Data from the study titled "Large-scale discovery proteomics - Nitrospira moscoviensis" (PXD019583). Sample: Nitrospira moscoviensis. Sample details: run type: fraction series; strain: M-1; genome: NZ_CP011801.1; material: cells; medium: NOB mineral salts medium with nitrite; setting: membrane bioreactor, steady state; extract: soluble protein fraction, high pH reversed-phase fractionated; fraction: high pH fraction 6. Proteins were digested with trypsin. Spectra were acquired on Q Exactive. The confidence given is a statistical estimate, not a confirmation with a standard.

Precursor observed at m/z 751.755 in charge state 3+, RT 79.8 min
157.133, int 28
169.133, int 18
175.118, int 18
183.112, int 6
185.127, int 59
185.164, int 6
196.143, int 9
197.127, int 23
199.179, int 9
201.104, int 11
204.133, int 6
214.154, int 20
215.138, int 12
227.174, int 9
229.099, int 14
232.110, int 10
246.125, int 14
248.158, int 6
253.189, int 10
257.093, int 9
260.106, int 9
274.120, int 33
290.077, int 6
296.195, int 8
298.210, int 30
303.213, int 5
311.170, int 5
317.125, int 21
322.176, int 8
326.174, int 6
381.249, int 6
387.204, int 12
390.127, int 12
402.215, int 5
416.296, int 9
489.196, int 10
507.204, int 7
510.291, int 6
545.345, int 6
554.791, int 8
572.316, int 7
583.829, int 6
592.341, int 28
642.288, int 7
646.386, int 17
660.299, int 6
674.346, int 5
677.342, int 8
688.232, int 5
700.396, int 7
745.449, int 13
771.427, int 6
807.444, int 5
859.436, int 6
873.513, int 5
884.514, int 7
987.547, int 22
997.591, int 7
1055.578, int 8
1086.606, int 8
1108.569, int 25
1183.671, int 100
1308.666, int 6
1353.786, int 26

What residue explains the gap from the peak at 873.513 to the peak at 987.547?
For a gap of 114.034, the match is asparagine (N), with residue mass 114.043.

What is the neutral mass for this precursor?
2252.243 Da, found by subtracting 1.00728 from the m/z and multiplying the difference by 3.

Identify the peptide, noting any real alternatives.
LAILTEC[Carbamidomethyl]VGLPVNQVTELRK
Estimated confidence: 99%
Other contenders: -

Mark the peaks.
303.213: y2, 416.296: y3, 545.345: y4, 646.386: y5, 745.449: y6, 873.513: y7, 987.547: y8, 1086.606: y9, 1183.671: y10, 592.341: y10 2+, 1353.786: y12, 185.127: b2, 298.210: b3, 583.829: y10-NH3 2+, 157.133: a2, 169.133: int(PV-CO), 197.127: int(PV), 199.179: int(IL-CO), 215.138: int(LT), 227.174: int(IL), 232.110: int(C[Carbamidomethyl]V-CO), 260.106: int(C[Carbamidomethyl]V), 290.077: int(EC[Carbamidomethyl]), 311.170: int(PVN), 317.125: int(C[Carbamidomethyl]VG)

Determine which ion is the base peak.
The signal at m/z 1183.671 is annotated y10: the last 10 residues (PVNQVTELRK), charge 1+.